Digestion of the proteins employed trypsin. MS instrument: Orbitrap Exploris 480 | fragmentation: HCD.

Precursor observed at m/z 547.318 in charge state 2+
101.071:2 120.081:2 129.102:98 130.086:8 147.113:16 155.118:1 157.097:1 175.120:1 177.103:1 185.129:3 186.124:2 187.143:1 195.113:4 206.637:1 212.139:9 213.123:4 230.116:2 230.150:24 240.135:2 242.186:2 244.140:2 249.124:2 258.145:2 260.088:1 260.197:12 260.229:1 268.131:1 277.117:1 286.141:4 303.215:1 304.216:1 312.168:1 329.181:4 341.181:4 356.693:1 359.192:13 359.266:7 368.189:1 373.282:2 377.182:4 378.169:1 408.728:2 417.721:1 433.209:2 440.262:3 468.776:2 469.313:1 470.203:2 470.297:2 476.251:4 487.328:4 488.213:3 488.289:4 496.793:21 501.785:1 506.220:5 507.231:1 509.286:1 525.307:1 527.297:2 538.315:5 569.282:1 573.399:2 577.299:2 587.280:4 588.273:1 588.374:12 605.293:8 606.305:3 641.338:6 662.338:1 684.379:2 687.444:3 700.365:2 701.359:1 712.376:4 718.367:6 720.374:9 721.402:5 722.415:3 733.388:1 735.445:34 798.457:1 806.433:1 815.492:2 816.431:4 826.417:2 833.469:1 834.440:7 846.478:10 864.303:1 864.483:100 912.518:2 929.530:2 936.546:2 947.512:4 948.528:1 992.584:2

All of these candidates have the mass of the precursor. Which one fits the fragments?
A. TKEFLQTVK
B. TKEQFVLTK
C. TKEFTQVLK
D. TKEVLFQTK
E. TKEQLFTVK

C, peptide TKEFTQVLK. The counts of b and y ions that match are 9 for A, 10 for B, 15 for C, 9 for D and 8 for E.

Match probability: 99%
Ion assignments:
147.113  y1
260.197  y2
359.266  y3
487.328  y4
588.374  y5
735.445  y6
864.483  y7
992.584  y8
496.793  y8^2+
230.150  b2
359.192  b3
368.189  b6^2+
834.440  b7
417.721  b7^2+
947.512  b8
129.102  y1-H2O
130.086  y1-NH3
242.186  y2-H2O
469.313  y4-H2O
470.297  y4-NH3
846.478  y7-H2O
212.139  b2-H2O
213.123  b2-NH3
341.181  b3-H2O
816.431  b7-H2O
538.315  precursor-H2O^2+
230.116  internal-TQ
240.135  internal-KE-H2O
249.124  internal-FT
258.145  internal-KE
277.117  internal-EF
329.181  internal-TQV
377.182  internal-FTQ
378.169  internal-EFT
476.251  internal-FTQV
101.071  imm. Q
120.081  imm. F